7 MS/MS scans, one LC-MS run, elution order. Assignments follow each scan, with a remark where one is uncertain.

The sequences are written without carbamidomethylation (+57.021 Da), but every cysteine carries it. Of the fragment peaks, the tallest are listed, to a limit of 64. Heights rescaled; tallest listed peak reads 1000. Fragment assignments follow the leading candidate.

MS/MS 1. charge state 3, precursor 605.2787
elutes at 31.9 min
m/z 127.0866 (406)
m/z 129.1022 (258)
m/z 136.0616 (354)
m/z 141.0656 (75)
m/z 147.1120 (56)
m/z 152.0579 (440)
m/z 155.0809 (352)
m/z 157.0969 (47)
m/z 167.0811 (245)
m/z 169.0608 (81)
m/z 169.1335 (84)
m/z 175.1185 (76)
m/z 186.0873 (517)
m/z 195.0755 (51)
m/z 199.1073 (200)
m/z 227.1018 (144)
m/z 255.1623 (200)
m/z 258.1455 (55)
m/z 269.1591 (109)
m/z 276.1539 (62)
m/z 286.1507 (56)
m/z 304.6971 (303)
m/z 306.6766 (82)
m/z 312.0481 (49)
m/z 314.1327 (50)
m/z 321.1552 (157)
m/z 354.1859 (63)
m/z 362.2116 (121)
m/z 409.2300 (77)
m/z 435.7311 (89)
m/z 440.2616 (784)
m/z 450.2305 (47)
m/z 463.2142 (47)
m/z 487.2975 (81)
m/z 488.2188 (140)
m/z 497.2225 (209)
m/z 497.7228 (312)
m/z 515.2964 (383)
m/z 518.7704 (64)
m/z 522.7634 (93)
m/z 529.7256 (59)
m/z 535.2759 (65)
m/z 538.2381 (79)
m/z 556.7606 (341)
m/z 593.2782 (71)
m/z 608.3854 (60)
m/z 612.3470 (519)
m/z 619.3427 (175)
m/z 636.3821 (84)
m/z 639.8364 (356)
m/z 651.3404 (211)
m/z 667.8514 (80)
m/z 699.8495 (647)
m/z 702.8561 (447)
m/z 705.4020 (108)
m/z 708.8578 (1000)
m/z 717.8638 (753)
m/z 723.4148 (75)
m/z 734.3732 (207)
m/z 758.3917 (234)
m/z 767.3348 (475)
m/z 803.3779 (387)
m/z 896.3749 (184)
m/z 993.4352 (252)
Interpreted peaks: 147.1120 -> y_1; 276.1539 -> y_2; 593.2782 -> y_5; 767.3348 -> y_7; 896.3749 -> y_8; 993.4352 -> y_9; 497.2225 -> y_9(2+); 538.2381 -> b_4; 734.3732 -> b_6; 129.1022 -> y_1-18; 258.1455 -> y_2-18; 488.2188 -> y_9-18(2+); 440.2616 -> b_4-98; 269.1591 -> b_5-98(2+); 636.3821 -> b_6-98; 723.4148 -> b_7-98; 803.3779 -> b_7-18; 362.2116 -> b_7-98(2+); 518.7704 -> b_10-98(2+); 314.1327 -> int SPE
Best hit: SRLT(ph)PVSPESSSTEEK, probability 50%; else S(ph)RLTPVSPESSSTEEK, probability 45%
Same sequence; the site is what is uncertain.
Protein match: Sequestosome-1 (SQSTM1, Q13501) | Protein positions: 266-281

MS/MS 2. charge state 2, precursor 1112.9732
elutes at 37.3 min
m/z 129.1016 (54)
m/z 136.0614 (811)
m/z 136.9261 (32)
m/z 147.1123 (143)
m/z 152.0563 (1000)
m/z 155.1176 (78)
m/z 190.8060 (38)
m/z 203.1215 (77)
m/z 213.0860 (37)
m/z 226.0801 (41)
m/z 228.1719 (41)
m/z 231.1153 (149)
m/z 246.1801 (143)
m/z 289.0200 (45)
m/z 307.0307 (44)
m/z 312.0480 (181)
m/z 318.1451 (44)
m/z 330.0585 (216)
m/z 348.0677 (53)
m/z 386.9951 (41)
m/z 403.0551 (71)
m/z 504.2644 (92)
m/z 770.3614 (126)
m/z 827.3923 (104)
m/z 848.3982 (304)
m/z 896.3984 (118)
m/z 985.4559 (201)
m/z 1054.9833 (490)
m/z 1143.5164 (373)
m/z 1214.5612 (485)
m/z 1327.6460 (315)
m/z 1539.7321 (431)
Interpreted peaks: 147.1123 -> y_1; 246.1801 -> y_2; 504.2644 -> y_4; 848.3982 -> y_8; 985.4559 -> y_9; 1143.5164 -> y_11; 1214.5612 -> y_12; 1327.6460 -> y_13; 1539.7321 -> y_15; 770.3614 -> y_15(2+); 827.3923 -> y_16(2+); 231.1153 -> b_2; 318.1451 -> b_3; 129.1016 -> y_1-18; 228.1719 -> y_2-18; 203.1215 -> a_2; 213.0860 -> int PD
Best hit: VMSS(ph)SNPDLAGTHSAADEEVK, probability 50%; else VMSSS(ph)NPDLAGTHSAADEEVK, probability 35%; else VMS(ph)SSNPDLAGTHSAADEEVK, probability 10%
Same sequence; the site is what is uncertain.
Protein match: Dedicator of cytokinesis protein 8 (DOCK8, Q8NF50) | Protein positions: 900-920

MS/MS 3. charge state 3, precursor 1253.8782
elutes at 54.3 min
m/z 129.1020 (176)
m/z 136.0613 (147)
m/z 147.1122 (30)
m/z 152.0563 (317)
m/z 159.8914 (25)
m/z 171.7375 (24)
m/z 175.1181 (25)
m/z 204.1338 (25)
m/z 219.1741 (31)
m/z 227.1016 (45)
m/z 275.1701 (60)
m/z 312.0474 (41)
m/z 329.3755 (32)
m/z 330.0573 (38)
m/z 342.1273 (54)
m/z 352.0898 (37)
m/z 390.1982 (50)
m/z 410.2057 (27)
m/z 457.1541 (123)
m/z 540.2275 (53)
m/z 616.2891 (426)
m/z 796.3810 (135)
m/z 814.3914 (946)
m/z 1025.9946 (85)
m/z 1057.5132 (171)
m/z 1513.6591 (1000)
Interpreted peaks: 147.1122 -> y_1; 204.1338 -> y_2; 275.1701 -> y_3; 390.1982 -> y_4; 616.2891 -> y_6; 814.3914 -> y_8; 1057.5132 -> y_11; 1513.6591 -> y_15; 129.1020 -> y_1-18; 796.3810 -> y_8-18; 227.1016 -> int PE; 342.1273 -> int PED; 352.0898 -> int PSS(ph); 457.1541 -> int PEDD; 540.2275 -> int PTPED
Best hit: SKPSS(ph)PVVS(ph)EKEFNLDDNIPEDDSGVPTPEDAGK, probability 15%; else SKPS(ph)S(ph)PVVSEKEFNLDDNIPEDDSGVPTPEDAGK, probability 15%; else S(ph)KPSS(ph)PVVSEKEFNLDDNIPEDDSGVPTPEDAGK, probability 15%
Same sequence; the site is what is uncertain.

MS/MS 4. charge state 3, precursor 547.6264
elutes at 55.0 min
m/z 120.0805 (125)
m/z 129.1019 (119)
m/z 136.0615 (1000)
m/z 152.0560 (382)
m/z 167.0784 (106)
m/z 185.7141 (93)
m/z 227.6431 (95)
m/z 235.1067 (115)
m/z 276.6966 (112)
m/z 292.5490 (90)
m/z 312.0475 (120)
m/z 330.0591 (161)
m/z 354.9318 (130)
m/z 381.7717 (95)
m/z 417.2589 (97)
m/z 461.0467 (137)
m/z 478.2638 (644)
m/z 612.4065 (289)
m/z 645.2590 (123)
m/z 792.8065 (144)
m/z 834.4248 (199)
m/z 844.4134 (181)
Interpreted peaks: 478.2638 -> y_4; 645.2590 -> y_5; 612.4065 -> b_6; 129.1019 -> y_1-18; 834.4248 -> y_8-98; 120.0805 -> immonium F
Best hit: KLLLGSPSSLS(ph)PFSK, probability 80%; else KLLLGSPSS(ph)LSPFSK, probability 5%
Same sequence; the site is what is uncertain.
Protein match: BCL11 transcription factor A (BCL11A, Q9H165) | Protein positions: 620-634

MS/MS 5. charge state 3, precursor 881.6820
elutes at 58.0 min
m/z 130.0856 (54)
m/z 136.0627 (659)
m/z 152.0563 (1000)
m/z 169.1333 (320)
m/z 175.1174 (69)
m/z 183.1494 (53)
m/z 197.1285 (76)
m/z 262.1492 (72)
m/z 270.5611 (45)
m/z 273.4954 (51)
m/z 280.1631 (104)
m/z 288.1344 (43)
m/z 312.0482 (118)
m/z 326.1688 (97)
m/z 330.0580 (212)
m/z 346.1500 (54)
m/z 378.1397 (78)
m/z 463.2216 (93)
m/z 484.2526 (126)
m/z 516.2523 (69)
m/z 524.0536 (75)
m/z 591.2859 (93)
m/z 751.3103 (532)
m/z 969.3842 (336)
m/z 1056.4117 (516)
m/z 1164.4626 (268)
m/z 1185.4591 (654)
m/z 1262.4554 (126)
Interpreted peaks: 175.1174 -> y_1; 262.1492 -> y_2; 463.2216 -> y_4; 591.2859 -> y_5; 751.3103 -> y_6; 969.3842 -> y_8; 1056.4117 -> y_9; 1185.4591 -> y_10; 378.1397 -> b_3; 1262.4554 -> b_10; 280.1631 -> b_3-98; 484.2526 -> b_5-98; 1164.4626 -> b_10-98; 169.1333 -> int PV-28; 197.1285 -> int PV; 326.1688 -> int PVE
Best hit: S(ph)PLGFYCDQNPVESSMCQSNSR, probability 99%
Molecular formula: C104H160N31O42PS3 | Monoisotopic mass: 2642.0237 Da | Explained intensity: 59% | Bonds covered: 10 of 21 | Protein match: Nuclear receptor coactivator 3 (NCOA3, Q9Y6Q9) | Protein positions: 569-590

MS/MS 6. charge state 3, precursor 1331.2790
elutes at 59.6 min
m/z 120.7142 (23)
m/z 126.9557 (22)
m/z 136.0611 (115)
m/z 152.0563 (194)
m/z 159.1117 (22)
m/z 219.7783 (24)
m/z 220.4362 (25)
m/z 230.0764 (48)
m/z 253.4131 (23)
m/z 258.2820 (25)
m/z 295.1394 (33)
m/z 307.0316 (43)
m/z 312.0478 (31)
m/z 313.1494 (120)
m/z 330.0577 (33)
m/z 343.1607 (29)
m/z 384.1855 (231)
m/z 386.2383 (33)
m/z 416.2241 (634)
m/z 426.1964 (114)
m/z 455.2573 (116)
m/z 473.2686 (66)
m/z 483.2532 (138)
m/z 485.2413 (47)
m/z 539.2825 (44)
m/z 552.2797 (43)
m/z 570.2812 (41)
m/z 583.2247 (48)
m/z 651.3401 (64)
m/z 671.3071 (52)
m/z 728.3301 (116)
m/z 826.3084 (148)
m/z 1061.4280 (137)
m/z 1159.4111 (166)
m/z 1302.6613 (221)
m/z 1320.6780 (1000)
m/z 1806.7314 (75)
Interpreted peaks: 416.2241 -> y_4; 583.2247 -> y_5; 826.3084 -> y_8; 1159.4111 -> y_11; 386.2383 -> b_4; 473.2686 -> b_5; 1320.6780 -> b_13; 485.2413 -> y_5-98; 671.3071 -> y_7-98; 728.3301 -> y_8-98; 1061.4280 -> y_11-98; 1806.7314 -> y_19-98; 455.2573 -> b_5-18; 552.2797 -> b_11-17(2+); 1302.6613 -> b_13-18; 295.1394 -> int PTN-18; 313.1494 -> int PTN; 384.1855 -> int PTNA; 483.2532 -> int PTNAV
Best hit: KSAVSPSTFNTSIPTNAVSVVSSVDSAQASDMGGES(ph)PGSR, probability 60%

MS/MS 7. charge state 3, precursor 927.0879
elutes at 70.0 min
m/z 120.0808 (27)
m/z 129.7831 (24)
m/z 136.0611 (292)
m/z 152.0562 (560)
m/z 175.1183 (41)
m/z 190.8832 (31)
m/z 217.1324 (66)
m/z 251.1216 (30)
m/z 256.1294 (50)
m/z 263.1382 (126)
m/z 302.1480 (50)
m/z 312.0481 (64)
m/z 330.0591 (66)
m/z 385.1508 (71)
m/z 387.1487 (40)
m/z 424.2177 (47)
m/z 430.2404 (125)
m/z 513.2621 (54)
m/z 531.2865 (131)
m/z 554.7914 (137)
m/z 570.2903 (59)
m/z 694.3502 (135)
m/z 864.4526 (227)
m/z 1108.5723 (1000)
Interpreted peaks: 175.1183 -> y_1; 430.2404 -> y_4; 531.2865 -> y_5; 694.3502 -> y_6; 864.4526 -> y_8; 1108.5723 -> y_10; 554.7914 -> y_10(2+); 424.2177 -> y_8-17(2+); 256.1294 -> b_3-98; 513.2621 -> b_6-98; 570.2903 -> b_7-98; 302.1480 -> int PFG; 120.0808 -> immonium F
Best hit: S(ph)VSSVAGMGMDPSTAGGVPFGLYTPASR, probability 25%; else SVS(ph)SVAGMGMDPSTAGGVPFGLYTPASR, probability 25%; else SVSS(ph)VAGMGMDPSTAGGVPFGLYTPASR, probability 20%; else SVSSVAGMGMDPS(ph)TAGGVPFGLYTPASR, probability 10%
Same sequence; the site is what is uncertain.
Protein match: E3 ubiquitin-protein ligase ZNRF1 (ZNRF1, Q8ND25) | Protein positions: 50-77

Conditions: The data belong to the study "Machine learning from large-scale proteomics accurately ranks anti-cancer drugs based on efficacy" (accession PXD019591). The biological source of the sample is Homo sapiens. Experimental condition: material: cancer cell line. The digest was prepared with trypsin. Measurements were performed with Q Exactive Plus as the instrument.